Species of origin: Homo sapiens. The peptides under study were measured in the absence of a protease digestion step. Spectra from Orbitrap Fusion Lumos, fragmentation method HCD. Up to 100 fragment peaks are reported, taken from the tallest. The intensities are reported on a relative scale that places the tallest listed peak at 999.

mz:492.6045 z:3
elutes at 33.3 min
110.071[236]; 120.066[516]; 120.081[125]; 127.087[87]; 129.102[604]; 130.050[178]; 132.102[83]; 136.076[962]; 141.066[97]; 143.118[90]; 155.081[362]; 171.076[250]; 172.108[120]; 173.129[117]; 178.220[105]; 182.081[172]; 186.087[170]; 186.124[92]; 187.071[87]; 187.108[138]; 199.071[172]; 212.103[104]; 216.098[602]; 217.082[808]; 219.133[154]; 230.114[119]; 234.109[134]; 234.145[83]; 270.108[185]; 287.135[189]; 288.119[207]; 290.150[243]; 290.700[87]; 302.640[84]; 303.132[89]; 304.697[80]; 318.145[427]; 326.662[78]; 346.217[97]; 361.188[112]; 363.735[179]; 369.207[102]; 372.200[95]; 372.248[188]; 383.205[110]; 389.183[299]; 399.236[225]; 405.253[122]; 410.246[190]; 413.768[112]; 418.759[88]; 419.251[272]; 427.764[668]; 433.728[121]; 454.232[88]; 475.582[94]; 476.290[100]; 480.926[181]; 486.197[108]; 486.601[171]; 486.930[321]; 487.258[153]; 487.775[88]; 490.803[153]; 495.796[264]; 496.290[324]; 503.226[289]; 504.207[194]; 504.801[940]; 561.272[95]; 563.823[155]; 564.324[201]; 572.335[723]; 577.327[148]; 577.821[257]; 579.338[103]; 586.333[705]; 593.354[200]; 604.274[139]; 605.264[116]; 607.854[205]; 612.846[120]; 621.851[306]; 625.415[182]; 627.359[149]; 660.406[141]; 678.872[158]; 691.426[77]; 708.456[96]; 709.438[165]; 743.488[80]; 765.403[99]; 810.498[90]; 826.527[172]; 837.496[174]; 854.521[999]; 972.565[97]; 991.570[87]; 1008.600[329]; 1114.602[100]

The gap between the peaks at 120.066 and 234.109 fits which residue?
Taking the difference yields 114.043, in agreement with asparagine (N), residue mass 114.043.

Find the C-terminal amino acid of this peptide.
T (threonine).

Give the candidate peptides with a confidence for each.
KVRIQTQPGYANT (99%)

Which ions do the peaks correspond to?
- 120.07: y1
- 127.09: int(PG-CO)
- 136.08: Y immonium
- 155.08: int(PG)
- 186.09: int(AN)
- 212.10: int(QT-H2O)
- 216.10: y2-H2O
- 217.08: y2-NH3
- 230.11: int(QT)
- 234.11: y2
- 287.14: y3-H2O
- 288.12: y3-NH3
- 304.70: b5-NH3²⁺
- 318.15: int(PGY)
- 363.74: b6²⁺
- 389.18: int(PGYA)
- 418.76: b7-H2O²⁺
- 419.25: b7-NH3²⁺
- 427.76: b7²⁺
- 476.29: b8²⁺
- 486.60: prec-H2O³⁺
- 486.93: prec-NH3³⁺
- 495.80: b9-H2O²⁺
- 496.29: b9-NH3²⁺
- 503.23: int(PGYAN)
- 504.80: b9²⁺
- 577.33: b10-H2O²⁺
- 577.82: b10-NH3²⁺
- 586.33: b10²⁺
- 604.27: y6-H2O
- 612.85: b11-H2O²⁺
- 621.85: b11²⁺
- 625.42: b5
- 678.87: b12²⁺
- 708.46: b6-H2O
- 709.44: b6-NH3
- 826.53: a7
- 837.50: b7-NH3
- 854.52: b7
- 991.57: b9-NH3
- 1008.60: b9

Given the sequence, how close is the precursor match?
The theoretical m/z is 492.6037, which gives an error of +1.7 ppm.

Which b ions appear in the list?
b5, b6, b7, b8, b9, b10, b11 and b12.

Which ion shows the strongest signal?
For m/z 854.521, the assignment is b7: the first 7 residues (KVRIQTQ), charge 1+.